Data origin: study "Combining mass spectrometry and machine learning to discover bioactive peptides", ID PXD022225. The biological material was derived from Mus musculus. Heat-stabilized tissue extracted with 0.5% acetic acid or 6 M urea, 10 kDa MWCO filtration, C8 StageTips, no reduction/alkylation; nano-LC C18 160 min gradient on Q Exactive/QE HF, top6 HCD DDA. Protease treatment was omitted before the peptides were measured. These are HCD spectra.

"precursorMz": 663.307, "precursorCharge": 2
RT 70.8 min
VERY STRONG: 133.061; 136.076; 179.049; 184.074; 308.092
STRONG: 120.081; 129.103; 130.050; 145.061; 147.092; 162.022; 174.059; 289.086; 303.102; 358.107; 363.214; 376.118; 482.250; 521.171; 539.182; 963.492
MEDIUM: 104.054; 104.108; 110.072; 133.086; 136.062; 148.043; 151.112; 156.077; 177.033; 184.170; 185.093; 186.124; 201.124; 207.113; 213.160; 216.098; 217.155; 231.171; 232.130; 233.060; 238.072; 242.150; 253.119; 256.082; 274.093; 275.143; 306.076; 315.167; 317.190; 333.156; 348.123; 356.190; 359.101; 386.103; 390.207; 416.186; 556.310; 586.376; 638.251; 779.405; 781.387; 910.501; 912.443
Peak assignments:
- 133.061: y1 +N
- 232.130: y2 +V
- 174.059: b1 +(+42.01)-M
- 289.086: b2 +D
- 376.118: b3 +S
- 539.182: b4 +Y
- 638.251: b5 +V
- 358.107: b3-H2O
- 521.171: b4-H2O
- 348.123: a3
- 315.167: internal TNV
- 104.054: Imm-M
- 136.076: Imm-Y
Proposed peptide: (+42.01)-MDSYVIQTNVN
Conf.: 0.99
Monoisotopic mass: 1324.5969 Da
Bonds covered: 7 of 10
Measured neutral mass: 1324.599 Da
Order not fixed by the main ion series: I6-N9